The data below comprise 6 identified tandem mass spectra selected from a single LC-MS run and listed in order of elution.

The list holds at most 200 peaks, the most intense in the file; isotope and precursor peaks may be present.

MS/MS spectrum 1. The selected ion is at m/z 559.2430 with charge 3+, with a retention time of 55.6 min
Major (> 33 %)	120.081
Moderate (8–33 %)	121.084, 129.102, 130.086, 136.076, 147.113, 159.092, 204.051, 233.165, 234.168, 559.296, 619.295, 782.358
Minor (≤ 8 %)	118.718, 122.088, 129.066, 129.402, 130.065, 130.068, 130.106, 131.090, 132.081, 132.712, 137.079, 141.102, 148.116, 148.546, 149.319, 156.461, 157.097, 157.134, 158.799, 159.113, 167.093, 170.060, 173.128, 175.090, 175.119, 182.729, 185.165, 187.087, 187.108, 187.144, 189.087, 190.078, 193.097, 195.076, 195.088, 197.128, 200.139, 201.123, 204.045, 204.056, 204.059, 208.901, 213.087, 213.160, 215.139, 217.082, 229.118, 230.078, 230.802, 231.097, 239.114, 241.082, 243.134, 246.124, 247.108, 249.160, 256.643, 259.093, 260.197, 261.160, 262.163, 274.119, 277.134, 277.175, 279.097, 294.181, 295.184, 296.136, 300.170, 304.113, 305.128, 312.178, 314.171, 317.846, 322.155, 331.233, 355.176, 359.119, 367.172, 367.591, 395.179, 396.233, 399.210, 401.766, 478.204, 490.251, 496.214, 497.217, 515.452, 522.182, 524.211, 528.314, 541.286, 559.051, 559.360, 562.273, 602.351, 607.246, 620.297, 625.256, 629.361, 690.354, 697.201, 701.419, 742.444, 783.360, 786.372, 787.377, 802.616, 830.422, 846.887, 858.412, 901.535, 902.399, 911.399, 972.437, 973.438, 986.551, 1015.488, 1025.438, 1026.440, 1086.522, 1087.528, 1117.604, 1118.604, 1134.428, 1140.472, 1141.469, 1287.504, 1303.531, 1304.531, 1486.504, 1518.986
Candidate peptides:
1. VSWYDNEYGYSHR (prob. 0.99)
PTMs: none; Observed mass: 1674.707 Da; Order taken from the database: V1-S2
Peak assignments: [(136.076, "immonium Y"), (159.092, "immonium W"), (619.295, "y5"), (782.358, "y6"), (159.113, "a2"), (175.119, "y1"), (399.210, "y3"), (1140.472, "y9"), (620.297, "y5 isotope"), (187.108, "b2"), (562.273, "y4"), (1141.469, "y9 isotope"), (911.399, "y7"), (1025.438, "y8"), (1303.531, "y10"), (312.178, "y2"), (137.079, "immonium Y isotope"), (783.360, "y6 isotope"), (522.182, "internal-YDNE"), (355.176, "b3-H2O"), (1026.440, "y8 isotope"), (1304.531, "y10 isotope"), (359.119, "internal-DNE")]

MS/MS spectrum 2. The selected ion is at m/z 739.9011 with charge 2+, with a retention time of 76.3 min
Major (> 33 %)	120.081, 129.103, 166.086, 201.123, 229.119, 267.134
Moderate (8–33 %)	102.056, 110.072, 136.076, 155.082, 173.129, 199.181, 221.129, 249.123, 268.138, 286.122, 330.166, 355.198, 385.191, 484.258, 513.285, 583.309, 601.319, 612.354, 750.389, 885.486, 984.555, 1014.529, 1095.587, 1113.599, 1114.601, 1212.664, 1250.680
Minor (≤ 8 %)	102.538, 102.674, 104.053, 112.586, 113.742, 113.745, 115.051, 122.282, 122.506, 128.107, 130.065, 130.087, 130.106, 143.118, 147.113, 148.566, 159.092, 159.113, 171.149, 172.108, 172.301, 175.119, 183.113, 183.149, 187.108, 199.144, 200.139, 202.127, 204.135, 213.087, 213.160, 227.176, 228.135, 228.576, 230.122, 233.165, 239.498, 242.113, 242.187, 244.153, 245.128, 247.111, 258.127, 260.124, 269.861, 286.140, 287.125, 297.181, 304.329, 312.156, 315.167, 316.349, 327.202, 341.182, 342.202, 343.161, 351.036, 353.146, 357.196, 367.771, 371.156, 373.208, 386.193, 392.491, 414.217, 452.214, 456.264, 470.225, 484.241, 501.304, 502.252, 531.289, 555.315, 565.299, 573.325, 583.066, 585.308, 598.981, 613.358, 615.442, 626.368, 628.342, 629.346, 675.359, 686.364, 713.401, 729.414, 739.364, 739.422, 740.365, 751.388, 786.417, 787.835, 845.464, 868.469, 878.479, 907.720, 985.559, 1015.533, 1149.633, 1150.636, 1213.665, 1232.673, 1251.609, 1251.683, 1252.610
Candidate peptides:
1. VETGTLKPGMVVTF (prob. 0.99)
PTMs: none; Observed mass: 1477.788 Da; Order taken from the database: V1-E2, G4-L6, P8-M10
Peak assignments: [(201.123, "a2"), (267.134, "y2"), (229.119, "b2"), (166.086, "y1"), (120.081, "immonium F"), (385.191, "internal-PGMV"), (1113.599, "b11"), (484.258, "internal-PGMVV"), (249.123, "y2-H2O"), (1014.529, "b10"), (1114.601, "b11 isotope"), (750.389, "y7"), (286.122, "internal-PGM"), (155.082, "internal-PG"), (330.166, "b3"), (601.319, "b6"), (583.309, "b6-H2O"), (1095.587, "b11-H2O"), (1250.680, "y12"), (1212.664, "b12"), (102.056, "immonium E"), (268.138, "y2 isotope"), (1015.533, "b10 isotope"), (470.225, "b5-H2O"), (242.187, "internal-LK"), (171.149, "internal-VV-CO"), (242.113, "internal-TGT-H2O"), (878.479, "y8"), (260.124, "internal-TGT"), (104.053, "immonium M"), (202.127, "a2 isotope"), (729.414, "b7"), (1213.665, "b12 isotope"), (414.217, "internal-KPGM"), (373.208, "internal-TGTL"), (1251.683, "y12 isotope"), (751.388, "y7 isotope"), (199.144, "internal-VV"), (585.308, "internal-PGMVVT"), (230.122, "b2 isotope"), (1232.673, "y12-H2O"), (573.325, "a6"), (312.156, "b3-H2O"), (1149.633, "y11"), (386.193, "internal-PGMV isotope"), (1150.636, "y11 isotope"), (287.125, "internal-PGM isotope")]

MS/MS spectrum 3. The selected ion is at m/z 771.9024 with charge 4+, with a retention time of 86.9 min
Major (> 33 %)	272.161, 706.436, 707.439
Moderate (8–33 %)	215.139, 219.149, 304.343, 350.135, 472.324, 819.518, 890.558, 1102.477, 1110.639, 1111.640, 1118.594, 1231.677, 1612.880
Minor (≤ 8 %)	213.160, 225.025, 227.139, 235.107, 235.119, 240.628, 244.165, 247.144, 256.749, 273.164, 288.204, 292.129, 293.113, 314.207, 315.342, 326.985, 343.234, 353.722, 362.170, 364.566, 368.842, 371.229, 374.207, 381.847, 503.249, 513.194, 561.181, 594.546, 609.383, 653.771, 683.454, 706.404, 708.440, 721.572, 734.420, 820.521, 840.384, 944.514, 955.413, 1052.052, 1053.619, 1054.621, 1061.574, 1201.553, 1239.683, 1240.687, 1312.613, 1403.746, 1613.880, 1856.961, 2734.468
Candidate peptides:
1. TGIVFDSGDGVSHTVPIYEGYALPHAILR (prob. 0.90)
PTMs: none; Observed mass: 3083.580 Da; Order taken from the database: T1-I3, F5-V15, P16-Y18, A26-I27, L28-R29
Peak assignments: [(706.436, "y6"), (272.161, "b3"), (707.439, "y6 isotope"), (890.558, "y8"), (1110.639, "y10"), (819.518, "y7"), (350.135, "internal-FDS"), (1612.880, "y14"), (472.324, "y4"), (219.149, "internal-VF-CO"), (1111.640, "y10 isotope"), (273.164, "b3 isotope"), (1239.683, "y11"), (293.113, "internal-YE"), (244.165, "a3"), (235.119, "internal-PH"), (1054.621, "y9 isotope"), (374.207, "internal-PIY"), (609.383, "y5"), (292.129, "internal-GYA"), (1053.619, "y9"), (343.234, "a4"), (353.722, "y6^2"), (708.440, "y6 2nd isotope"), (1613.880, "y14 isotope"), (1240.687, "y11 isotope"), (503.249, "internal-PIYE"), (371.229, "b4"), (213.160, "internal-IV"), (362.170, "internal-VFD"), (288.204, "y2"), (820.521, "y7 isotope"), (513.194, "internal-YEGY"), (247.144, "internal-VF"), (235.107, "internal-YA")]

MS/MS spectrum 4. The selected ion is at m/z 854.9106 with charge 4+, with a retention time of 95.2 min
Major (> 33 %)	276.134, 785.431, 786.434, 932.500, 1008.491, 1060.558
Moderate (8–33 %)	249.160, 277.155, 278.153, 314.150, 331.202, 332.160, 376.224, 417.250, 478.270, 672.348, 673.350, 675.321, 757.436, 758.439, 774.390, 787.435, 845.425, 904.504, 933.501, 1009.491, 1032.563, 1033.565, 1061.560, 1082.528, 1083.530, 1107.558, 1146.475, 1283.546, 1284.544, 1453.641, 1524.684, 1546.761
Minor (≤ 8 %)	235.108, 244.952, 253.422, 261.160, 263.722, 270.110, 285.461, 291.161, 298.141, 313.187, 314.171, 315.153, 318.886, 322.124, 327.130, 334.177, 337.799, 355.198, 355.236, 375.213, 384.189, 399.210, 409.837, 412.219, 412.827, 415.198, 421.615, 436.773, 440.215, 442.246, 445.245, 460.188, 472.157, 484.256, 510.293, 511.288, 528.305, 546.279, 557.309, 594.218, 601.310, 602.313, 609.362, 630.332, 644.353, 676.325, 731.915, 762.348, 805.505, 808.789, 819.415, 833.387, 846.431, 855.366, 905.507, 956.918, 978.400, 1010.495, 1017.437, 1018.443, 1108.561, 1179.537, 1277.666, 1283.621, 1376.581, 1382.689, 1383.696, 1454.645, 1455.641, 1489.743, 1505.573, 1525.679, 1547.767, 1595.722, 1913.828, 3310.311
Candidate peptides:
1. FRAPEALFQPSFLGMEAAGIHETC(cam)YN(deam)SIMK (prob. 0.95)
PTMs: carbamidomethylation on C24 and deamidation on N26; Observed mass: 3415.613 Da; Order taken from the database: F1-A3, P4-E5, P10-L13, G14-E16, G19-I20, T23-N26, S27-I28, M29-K30
Peak assignments: [(785.431, "b7"), (1060.558, "b9"), (786.434, "b7 isotope"), (932.500, "b8"), (672.348, "b6"), (1061.560, "b9 isotope"), (757.436, "a7"), (278.153, "y2"), (1283.546, "y10"), (933.501, "b8 isotope"), (332.160, "internal-PSF"), (478.270, "y4"), (673.350, "b6 isotope"), (314.150, "internal-PSF-H2O"), (1284.544, "y10 isotope"), (904.504, "a8"), (1453.641, "y12"), (1524.684, "y13"), (1146.475, "y9"), (758.439, "a7 isotope"), (1033.565, "a9 isotope"), (787.435, "b7 2nd isotope"), (1032.563, "a9"), (601.310, "b5"), (314.171, "internal-EAL"), (445.245, "internal-PSFL"), (1525.679, "y13 isotope"), (298.141, "internal-APE"), (956.918, "y17^2"), (1454.645, "y12 isotope"), (905.507, "a8 isotope"), (602.313, "b5 isotope"), (1017.437, "y8"), (1595.722, "y14"), (1018.443, "y8 isotope"), (375.213, "b3"), (315.153, "internal-PSF-H2O isotope"), (313.187, "internal-AAGI"), (1455.641, "y12 2nd isotope"), (644.353, "a6")]

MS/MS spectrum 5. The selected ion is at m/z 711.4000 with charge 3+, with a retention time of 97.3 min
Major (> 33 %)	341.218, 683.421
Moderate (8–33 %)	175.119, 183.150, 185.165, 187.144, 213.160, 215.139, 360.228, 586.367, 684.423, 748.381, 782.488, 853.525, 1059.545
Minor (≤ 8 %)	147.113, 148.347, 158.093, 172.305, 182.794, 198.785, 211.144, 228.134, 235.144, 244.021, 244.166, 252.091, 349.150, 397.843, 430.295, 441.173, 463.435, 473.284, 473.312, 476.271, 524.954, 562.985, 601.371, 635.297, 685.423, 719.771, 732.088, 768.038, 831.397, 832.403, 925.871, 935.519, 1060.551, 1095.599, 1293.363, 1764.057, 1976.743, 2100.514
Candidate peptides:
1. VLFLQGGGTGEFAAVPLNLAR with an M+2 precursor (prob. 0.99)
PTMs: none; Observed mass: 2131.178 Da (M+2 peak); Order taken from the database: V1-L2, G6-E11, F12-A13, N18-A20
Peak assignments: [(683.421, "y6"), (341.218, "internal-LNL"), (684.423, "y6 isotope"), (853.525, "y8"), (213.160, "b2"), (1059.545, "b11"), (782.488, "y7"), (183.150, "internal-PL-CO"), (360.228, "b3"), (185.165, "a2"), (175.119, "y1"), (586.367, "y5"), (685.423, "y6 2nd isotope"), (1060.551, "b11 isotope"), (473.312, "b4"), (601.371, "b5"), (211.144, "internal-PL"), (473.284, "y4"), (158.093, "y1-NH3"), (228.134, "internal-LN")]

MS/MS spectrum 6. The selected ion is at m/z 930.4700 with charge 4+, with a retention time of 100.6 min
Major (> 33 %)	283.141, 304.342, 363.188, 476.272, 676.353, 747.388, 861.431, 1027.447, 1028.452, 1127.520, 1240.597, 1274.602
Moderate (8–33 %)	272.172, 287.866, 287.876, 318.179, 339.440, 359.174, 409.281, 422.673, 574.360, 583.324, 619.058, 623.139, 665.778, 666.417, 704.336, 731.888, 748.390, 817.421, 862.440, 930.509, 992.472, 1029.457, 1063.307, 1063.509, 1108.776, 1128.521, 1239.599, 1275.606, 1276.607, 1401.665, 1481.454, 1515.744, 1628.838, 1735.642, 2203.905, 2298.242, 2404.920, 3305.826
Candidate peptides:
1. MLNEDELRDATLLIFANKQDLPNAMNAAEITDK with an M+1 precursor (prob. 0.90)
PTMs: none; Observed mass: 3717.851 Da (M+1 peak); Order taken from the database: M1-N3, E4-L12, L13-L21, P22-N23, A28-E29, T31-K33
Peak assignments: [(861.431, "y8"), (363.188, "y3"), (1274.602, "y12"), (747.388, "y7"), (283.141, "internal-PNA"), (676.353, "y6"), (476.272, "y4"), (1275.606, "y12 isotope"), (1063.509, "y10"), (992.472, "y9"), (1401.665, "b12"), (748.390, "y7 isotope"), (1276.607, "y12 2nd isotope"), (862.440, "y8 isotope"), (359.174, "b3")]

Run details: Digestion of the proteins employed trypsin. The instrument in this experiment was Q Exactive.